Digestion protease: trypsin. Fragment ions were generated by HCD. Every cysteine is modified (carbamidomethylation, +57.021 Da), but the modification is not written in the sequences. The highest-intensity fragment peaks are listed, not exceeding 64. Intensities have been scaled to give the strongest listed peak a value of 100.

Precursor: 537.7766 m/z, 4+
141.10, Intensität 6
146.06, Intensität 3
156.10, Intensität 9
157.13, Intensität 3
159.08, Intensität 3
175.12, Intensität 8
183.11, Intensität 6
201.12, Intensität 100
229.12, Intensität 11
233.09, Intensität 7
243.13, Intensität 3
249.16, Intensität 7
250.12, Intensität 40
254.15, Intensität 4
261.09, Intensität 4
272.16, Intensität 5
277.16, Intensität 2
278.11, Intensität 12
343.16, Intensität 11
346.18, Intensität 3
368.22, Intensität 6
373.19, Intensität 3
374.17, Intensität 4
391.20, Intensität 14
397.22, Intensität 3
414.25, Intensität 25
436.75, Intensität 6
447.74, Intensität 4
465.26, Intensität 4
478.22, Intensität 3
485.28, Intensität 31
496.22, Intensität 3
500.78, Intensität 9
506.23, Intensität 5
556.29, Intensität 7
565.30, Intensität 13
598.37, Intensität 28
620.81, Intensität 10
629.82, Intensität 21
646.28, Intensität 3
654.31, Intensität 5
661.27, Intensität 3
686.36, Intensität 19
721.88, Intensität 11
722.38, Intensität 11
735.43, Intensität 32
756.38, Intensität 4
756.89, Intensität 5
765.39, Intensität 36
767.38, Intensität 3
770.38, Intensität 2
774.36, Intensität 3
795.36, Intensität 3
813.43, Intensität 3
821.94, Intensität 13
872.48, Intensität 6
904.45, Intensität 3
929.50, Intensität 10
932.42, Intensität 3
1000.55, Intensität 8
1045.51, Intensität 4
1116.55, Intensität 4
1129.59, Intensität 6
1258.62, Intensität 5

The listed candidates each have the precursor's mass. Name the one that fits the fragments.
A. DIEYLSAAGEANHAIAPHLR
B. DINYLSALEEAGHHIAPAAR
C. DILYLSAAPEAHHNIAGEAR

(B)
Count of matched b and y ions: 2 for A, 23 for B and 2 for C.

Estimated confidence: 99%
Assignments: {"159.08": "int. SA", "175.12": "y1+", "201.12": "a2+", "229.12": "b2+", "243.13": "int. LE", "249.16": "int. YL-CO", "250.12": "int. NY-CO", "254.15": "int. LSA-H2O", "272.16": "int. LSA", "277.16": "int. YL", "278.11": "int. NY", "343.16": "b3+", "368.22": "y7++", "391.20": "int. INY", "397.22": "y4-NH3+", "414.25": "y4+", "436.75": "y8++", "465.26": "y9++", "485.28": "y5+", "500.78": "y10++", "506.23": "b4+", "556.29": "y11-H2O++", "565.30": "y11++", "598.37": "y6+", "620.81": "y12-H2O++", "629.82": "y12++", "686.36": "y13++", "721.88": "y14++", "722.38": "y14++ iso1", "735.43": "y7+", "756.38": "y15-H2O++", "756.89": "y15-NH3++", "765.39": "y15++", "821.94": "y16++", "872.48": "y8+", "929.50": "y9+", "1000.55": "y10+", "1129.59": "y11+", "1258.62": "y12+"}